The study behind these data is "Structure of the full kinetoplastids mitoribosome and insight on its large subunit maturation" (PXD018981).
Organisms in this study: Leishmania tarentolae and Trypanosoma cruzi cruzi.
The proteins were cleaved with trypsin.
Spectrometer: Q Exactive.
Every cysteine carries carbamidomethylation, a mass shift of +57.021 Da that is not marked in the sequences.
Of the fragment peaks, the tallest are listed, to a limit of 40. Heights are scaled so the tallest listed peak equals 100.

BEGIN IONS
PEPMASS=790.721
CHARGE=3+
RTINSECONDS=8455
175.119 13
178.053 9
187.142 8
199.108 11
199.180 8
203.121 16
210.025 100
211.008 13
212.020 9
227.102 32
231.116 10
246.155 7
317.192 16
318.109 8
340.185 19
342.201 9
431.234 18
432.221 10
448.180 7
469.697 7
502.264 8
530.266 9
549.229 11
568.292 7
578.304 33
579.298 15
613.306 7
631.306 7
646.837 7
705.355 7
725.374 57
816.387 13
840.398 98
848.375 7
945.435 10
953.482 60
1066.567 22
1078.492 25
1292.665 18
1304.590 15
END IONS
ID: VMEGLTGGAFDPELIDFFNAAR
Match confidence: 99%
Could also be: none
Molecular formula: C107H160N26O33S
Explained intensity: 71%
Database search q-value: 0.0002
Observed mass: 2369.141 Da
Order not fixed by the main ion series: V1-M2, E3-L5, G7-A9, F10-D11, P12-E13
Identified fragments:
ion	m/z
y1	175.12
internal PE-CO	199.11
a2	203.12
internal PE	227.10
b2	231.12
y2	246.16
y3	317.19
internal MEG	318.11
internal PEL	340.19
internal LID	342.20
y4	431.23
b5	530.27
y5	578.30
b6-H2O	613.31
b6	631.31
y11++	646.84
y6	725.37
b9	816.39
y7	840.40
b10-H2O	945.44
y8	953.48
y9	1066.57
b11	1078.49
y11	1292.67
b13	1304.59